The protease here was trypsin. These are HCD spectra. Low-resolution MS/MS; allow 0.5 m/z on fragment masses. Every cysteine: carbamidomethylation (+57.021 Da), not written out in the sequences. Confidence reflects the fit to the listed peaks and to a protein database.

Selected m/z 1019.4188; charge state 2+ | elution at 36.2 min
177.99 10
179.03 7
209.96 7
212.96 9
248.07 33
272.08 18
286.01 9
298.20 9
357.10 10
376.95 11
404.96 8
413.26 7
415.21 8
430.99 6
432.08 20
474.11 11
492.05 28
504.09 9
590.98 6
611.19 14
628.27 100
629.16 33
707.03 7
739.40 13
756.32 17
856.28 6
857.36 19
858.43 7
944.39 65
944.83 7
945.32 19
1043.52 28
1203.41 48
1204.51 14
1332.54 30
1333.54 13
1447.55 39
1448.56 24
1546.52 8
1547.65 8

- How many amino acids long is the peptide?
  17 amino acid residues.

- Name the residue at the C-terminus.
  That is arginine (R).

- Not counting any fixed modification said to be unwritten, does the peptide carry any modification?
  None to report.

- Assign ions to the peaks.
  248.07 is b(2) | 272.08 is y(2) | 376.95 is b(3) | 415.21 is y(3)-NH3 | 432.08 is y(3) | 474.11 is b(4)-H2O | 492.05 is b(4) | 611.19 is y(5)-NH3 | 628.27 is y(5) | 629.16 is y(5) 13C | 756.32 is y(6) | 857.36 is y(7) | 858.43 is y(7) 13C | 944.39 is y(8) | 1043.52 is y(9) | 1203.41 is y(10) | 1204.51 is y(10) 13C | 1332.54 is y(11) | 1333.54 is y(11) 13C | 1447.55 is y(12) | 1448.56 is y(12) 13C | 1546.52 is y(13) | 1547.65 is y(13) 13C

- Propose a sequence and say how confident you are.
  - SCEDVDECVSTQPVCPR, 0.99

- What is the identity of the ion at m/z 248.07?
  mz=248.07; ion=b(2); description=the first 2 residues (SC), charge 1+

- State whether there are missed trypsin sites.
  Count: 0.